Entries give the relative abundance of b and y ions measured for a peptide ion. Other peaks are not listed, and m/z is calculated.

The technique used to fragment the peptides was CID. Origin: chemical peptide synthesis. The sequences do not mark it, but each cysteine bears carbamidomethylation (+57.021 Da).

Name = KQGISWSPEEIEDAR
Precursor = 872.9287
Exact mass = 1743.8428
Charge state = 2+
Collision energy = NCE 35
m/z	int	annotation
246.156	7	y2
257.161	1	b2
314.182	1	b3
361.183	4	y3
394.208	1	b7 2+
427.266	8	b4
431.201	1	y7 2+
490.226	6	y4
507.256	1	b9 2+
514.298	6	b5
523.243	1	y9 2+
603.310	15	y5
616.283	1	y10 2+
628.320	1	b11 2+
700.378	15	b6
716.341	3	y12 2+
732.352	12	y6
744.852	1	y13 2+
750.354	1	b13 2+
787.410	26	b7
808.881	28	y14 2+
861.395	3	y7
884.462	1	b8
958.448	100	y8
1013.505	8	b9
1045.480	100	y9
1142.548	10	b10
1231.559	42	y10
1255.632	8	b11
1318.591	80	y11
1384.674	6	b12
1431.675	6	y12
1488.697	35	y13
1499.701	59	b13
1570.738	2	b14
1616.755	5	y14

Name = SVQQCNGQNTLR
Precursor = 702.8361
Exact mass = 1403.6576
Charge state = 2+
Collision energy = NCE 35
m/z	int	annotation
288.203	13	y2
315.166	14	b3
344.690	2	y6 2+
389.251	26	y3
443.225	13	b4
481.727	19	y8 2+
503.294	46	y4
545.757	12	y9 2+
603.255	17	b5
609.786	100	y10 2+
631.352	19	y5
659.320	30	y11 2+
688.374	46	y6
717.298	6	b6
774.320	8	b7
802.417	32	y7
902.378	8	b8
962.447	54	y8
1016.421	7	b9
1090.506	48	y9
1117.469	7	b10
1218.564	12	y10
1230.553	16	b11

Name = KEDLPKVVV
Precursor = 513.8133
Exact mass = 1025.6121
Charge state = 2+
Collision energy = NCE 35
m/z	int	annotation
217.155	19	y2
222.663	1	y4 2+
258.145	7	b2
271.189	1	y5 2+
292.158	1	b5 2+
316.223	2	y3
356.205	4	b6 2+
373.172	13	b3
385.245	1	y7 2+
405.740	23	b7 2+
444.318	2	y4
455.274	100	b8 2+
486.256	32	b4
541.371	21	y5
583.309	6	b5
654.455	14	y6
711.404	28	b6
769.482	14	y7
810.472	33	b7
898.524	25	y8
909.540	6	b8

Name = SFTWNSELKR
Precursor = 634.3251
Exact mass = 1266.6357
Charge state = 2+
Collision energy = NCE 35
m/z	int	annotation
235.108	8	b2
303.214	5	y2
316.690	1	y5 2+
336.155	10	b3
373.711	2	y6 2+
416.298	18	y3
466.751	21	y7 2+
517.275	100	y8 2+
522.235	1	b4
545.341	9	y4
547.269	1	b9 2+
590.809	9	y9 2+
636.278	1	b5
723.310	1	b6
746.416	55	y6
852.352	2	b7
932.495	38	y7
965.436	2	b8
1033.542	29	y8
1093.531	1	b9
1180.611	1	y9

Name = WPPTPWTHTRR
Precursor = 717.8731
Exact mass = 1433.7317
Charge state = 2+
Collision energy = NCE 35
m/z	int	annotation
284.139	7	b2
331.220	1	y2
381.192	7	b3
428.730	3	y6 2+
432.268	4	y3
477.257	12	y7 2+
482.240	15	b4
502.243	6	b8 2+
527.781	5	y8 2+
552.767	10	b9 2+
569.327	11	y4
576.307	66	y9 2+
579.293	7	b5
624.833	100	y10 2+
630.817	21	b10 2+
670.374	19	y5
765.372	3	b6
856.454	5	y6
866.420	6	b7
953.506	18	y7
1003.478	17	b8
1054.554	23	y8
1104.526	4	b9
1151.607	32	y9
1248.660	1	y10
1260.627	38	b10

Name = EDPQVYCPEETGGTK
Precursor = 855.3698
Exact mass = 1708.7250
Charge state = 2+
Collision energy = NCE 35
m/z	int	annotation
245.077	1	b2
248.160	1	y2
305.182	1	y3
342.130	1	b3
362.203	1	y4
463.251	2	y5
470.188	2	b4
569.257	18	b5
571.245	1	y10 2+
592.294	2	y6
620.779	1	y11 2+
684.809	1	y12 2+
721.336	1	y7
732.320	21	b6
733.335	100	y13 2+
790.849	1	y14 2+
818.389	32	y8
892.351	12	b7
978.420	51	y9
989.403	1	b8
1118.446	1	b9
1141.483	64	y10
1240.551	10	y11
1247.489	1	b10
1348.536	1	b11
1368.610	1	y12
1405.558	1	b12
1465.663	1	y13
1563.627	1	b14

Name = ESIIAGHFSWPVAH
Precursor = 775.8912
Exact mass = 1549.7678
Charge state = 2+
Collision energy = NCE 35
m/z	int	annotation
227.114	9	y2
326.182	2	y3
330.166	6	b3
422.211	1	y7 2+
423.235	73	y4
428.222	2	b8 2+
443.250	5	b4
490.741	5	y8 2+
514.287	4	b5
519.251	8	y9 2+
554.770	10	y10 2+
564.777	3	b10 2+
571.309	3	b6
609.314	33	y5
611.312	41	y11 2+
613.304	8	b11 2+
667.854	21	y12 2+
696.346	32	y6
698.356	4	b13 2+
708.367	35	b7
711.370	23	y13 2+
843.415	44	y7
855.436	21	b8
942.468	24	b9
980.474	36	y8
1037.495	88	y9
1108.532	69	y10
1128.547	100	b10
1221.616	16	y11
1225.600	3	b11
1324.668	45	b12
1334.700	2	y12
1395.706	85	b13
1421.732	1	y13

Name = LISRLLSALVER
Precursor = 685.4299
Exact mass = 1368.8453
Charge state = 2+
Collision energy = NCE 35
m/z	int	annotation
227.175	10	b2
304.162	5	y2
314.207	3	b3
348.742	1	b6 2+
394.237	1	y7 2+
403.230	9	y3
470.309	23	b4
484.319	11	b9 2+
516.314	14	y4
528.830	11	y9 2+
572.346	14	y10 2+
583.393	11	b5
587.351	18	y5
598.374	2	b11 2+
674.383	48	y6
696.477	6	b6
783.509	5	b7
787.467	55	y7
854.546	25	b8
900.551	55	y8
967.630	48	b9
1066.698	44	b10
1143.684	1	y10
1195.741	100	b11